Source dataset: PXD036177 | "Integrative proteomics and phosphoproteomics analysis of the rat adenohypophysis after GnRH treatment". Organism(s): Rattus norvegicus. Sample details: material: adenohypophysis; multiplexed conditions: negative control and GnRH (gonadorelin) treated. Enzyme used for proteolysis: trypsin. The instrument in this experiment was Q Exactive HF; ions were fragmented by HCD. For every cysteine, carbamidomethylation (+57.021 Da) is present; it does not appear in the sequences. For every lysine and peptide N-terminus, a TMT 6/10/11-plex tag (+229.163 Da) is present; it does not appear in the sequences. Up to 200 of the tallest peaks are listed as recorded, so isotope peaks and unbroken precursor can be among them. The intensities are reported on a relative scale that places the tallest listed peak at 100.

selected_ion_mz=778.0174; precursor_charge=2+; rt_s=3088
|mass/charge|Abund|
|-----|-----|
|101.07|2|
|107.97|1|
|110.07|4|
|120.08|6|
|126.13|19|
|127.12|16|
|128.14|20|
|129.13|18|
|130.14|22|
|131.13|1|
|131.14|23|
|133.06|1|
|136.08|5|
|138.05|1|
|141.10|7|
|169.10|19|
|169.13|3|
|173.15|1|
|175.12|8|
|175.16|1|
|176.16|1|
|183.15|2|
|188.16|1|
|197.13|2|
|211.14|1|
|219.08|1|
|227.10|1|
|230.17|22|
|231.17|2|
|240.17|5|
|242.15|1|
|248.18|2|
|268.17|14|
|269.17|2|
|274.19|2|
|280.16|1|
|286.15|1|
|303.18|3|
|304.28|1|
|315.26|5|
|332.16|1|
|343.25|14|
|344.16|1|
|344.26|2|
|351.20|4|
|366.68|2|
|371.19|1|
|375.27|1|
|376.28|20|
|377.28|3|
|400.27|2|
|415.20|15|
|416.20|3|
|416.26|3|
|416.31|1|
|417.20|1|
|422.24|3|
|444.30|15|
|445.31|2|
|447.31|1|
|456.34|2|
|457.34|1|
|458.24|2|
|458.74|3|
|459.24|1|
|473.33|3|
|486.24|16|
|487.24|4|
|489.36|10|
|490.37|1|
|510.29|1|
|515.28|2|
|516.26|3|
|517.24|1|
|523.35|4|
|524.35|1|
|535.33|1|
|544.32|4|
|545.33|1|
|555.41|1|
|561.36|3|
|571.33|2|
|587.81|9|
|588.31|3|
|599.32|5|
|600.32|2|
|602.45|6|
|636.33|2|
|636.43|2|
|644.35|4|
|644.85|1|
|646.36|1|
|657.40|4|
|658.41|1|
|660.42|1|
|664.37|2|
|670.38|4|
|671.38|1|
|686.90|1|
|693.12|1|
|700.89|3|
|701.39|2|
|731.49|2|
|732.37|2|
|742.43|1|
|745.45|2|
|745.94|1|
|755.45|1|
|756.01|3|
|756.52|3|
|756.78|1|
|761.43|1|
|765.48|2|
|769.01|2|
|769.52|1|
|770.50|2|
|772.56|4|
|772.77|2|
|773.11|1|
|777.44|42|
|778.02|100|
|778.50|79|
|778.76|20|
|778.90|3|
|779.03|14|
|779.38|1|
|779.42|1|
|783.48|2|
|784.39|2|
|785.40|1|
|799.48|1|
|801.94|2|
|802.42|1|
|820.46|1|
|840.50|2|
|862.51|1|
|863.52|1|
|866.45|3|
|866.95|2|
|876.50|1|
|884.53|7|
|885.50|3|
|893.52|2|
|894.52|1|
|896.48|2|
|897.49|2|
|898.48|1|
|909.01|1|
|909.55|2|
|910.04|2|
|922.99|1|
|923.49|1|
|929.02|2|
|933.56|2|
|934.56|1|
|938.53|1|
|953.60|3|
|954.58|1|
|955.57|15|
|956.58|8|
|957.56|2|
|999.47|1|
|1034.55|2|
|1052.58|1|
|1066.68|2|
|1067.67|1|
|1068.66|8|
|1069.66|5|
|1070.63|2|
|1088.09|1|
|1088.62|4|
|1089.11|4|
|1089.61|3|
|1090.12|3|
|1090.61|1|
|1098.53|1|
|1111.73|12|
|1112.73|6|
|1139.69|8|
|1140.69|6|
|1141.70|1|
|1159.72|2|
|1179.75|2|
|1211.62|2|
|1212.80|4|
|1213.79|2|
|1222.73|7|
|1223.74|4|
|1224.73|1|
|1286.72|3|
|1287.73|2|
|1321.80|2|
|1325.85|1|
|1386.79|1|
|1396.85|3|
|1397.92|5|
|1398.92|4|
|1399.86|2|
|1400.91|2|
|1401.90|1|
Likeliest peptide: LTPELGLILK
P(correct): 0.99
Neutral mass: 1554.020 Da; Order not shown by the fragments: P3-L5
Fragment matches:
| m/z | ion |
|---|---|
| 126.13 | reporter ion |
| 127.12 | reporter ion |
| 128.14 | reporter ion |
| 129.13 | reporter ion |
| 130.14 | reporter ion |
| 131.14 | reporter ion |
| 230.17 | cleaved tag |
| 231.17 | cleaved tag iso1 |
| 315.26 | a(1) |
| 343.25 | b(1) |
| 344.26 | b(1) iso1 |
| 376.28 | y(1) |
| 377.28 | y(1) iso1 |
| 416.31 | a(2) |
| 444.30 | b(2) |
| 445.31 | b(2) iso1 |
| 489.36 | y(2) |
| 510.29 | int(PELGL) |
| 523.35 | b(3)-H2O |
| 524.35 | b(3)-H2O iso1 |
| 602.45 | y(3) |
| 765.48 | b(5)-H2O |
| 769.01 | p-H2O++ |
| 769.52 | p-H2O++ iso1 |
| 772.56 | y(5) |
| 778.02 | p++ |
| 783.48 | b(5) |
| 840.50 | b(6) |
| 953.60 | b(7) |
| 1066.68 | b(8) |
| 1111.73 | y(8) |
| 1112.73 | y(8) iso1 |
| 1179.75 | b(9) |
| 1212.80 | y(9) |